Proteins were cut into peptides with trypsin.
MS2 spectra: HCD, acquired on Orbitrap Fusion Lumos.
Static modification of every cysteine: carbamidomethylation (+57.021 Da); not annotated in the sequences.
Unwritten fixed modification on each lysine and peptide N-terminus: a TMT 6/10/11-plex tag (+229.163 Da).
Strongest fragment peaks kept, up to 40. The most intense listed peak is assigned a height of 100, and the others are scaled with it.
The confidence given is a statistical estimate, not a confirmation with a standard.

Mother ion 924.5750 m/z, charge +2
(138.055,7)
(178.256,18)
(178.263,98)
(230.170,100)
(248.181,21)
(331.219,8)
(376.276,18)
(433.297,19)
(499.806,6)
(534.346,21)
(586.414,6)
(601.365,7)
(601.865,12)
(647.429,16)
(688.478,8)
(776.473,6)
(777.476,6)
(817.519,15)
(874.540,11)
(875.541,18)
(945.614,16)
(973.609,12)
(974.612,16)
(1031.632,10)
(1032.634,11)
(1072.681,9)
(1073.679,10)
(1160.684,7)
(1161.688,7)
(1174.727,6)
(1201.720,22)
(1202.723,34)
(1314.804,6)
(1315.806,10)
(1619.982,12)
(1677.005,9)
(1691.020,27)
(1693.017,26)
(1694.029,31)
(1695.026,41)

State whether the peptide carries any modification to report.
No, nothing to report.

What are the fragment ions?
mz,ion
230.170,tag ion
331.219,b1
376.276,y1
433.297,y2
534.346,y3
601.365,b7++
647.429,y4
688.478,b2
776.473,y5
817.519,b3
874.540,b4
875.541,y6
945.614,a5
973.609,b5
974.612,y7
1031.632,y8
1032.634,y8 13C
1072.681,b6
1073.679,b6 13C
1160.684,y9
1161.688,y9 13C
1201.720,b7
1314.804,b8

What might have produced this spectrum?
{"TKEGVVEITGK": 0.99}

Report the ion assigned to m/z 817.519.
At m/z 817.519 the ion is b3, which denotes the first 3 residues (TKE), charge 1+.

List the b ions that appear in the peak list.
b1, b2, b3, b4, b5, b6, b7 and b8.

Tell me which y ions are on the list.
y1, y2, y3, y4, y5, y6, y7, y8 and y9.

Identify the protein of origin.
Heat shock protein beta-1 (Hspb1, A0A8C2QII0), residues 121 to 131.